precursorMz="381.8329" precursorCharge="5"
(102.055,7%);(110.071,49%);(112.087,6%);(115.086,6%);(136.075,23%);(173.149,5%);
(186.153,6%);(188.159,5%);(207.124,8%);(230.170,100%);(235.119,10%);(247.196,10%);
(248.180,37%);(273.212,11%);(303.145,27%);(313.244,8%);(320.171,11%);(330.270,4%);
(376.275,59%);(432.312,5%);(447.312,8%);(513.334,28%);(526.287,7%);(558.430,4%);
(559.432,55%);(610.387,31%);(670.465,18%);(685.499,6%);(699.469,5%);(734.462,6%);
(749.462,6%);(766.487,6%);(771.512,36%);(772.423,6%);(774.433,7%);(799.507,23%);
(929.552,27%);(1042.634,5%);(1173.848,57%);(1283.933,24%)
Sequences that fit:
#1 (tmt)-K(tmt)M(ox)EIYRPHK(tmt) | 0.99
Chemical formula: C78[13C]12H148N19[15N]3O20S
Mass error: +0.3 ppm
Cleavages seen: 7 of 8
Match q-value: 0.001
Fragment ions: immonium E = 102.055; immonium H = 110.071; immonium R-NH3 = 112.087; immonium Y = 136.075; whole tag = 230.170; y1 = 376.275; y2 = 513.334; a1 = 559.432; y3 = 610.387; b2-CH4SO = 670.465; b2 = 734.462; y4-NH3 = 749.462; y4 = 766.487; b3-CH4SO = 799.507; y5 = 929.552; y6 = 1042.634

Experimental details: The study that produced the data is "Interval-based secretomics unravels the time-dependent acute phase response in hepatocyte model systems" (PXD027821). Sample species: Homo sapiens. For digestion, trypsin was used. Spectra from Q Exactive.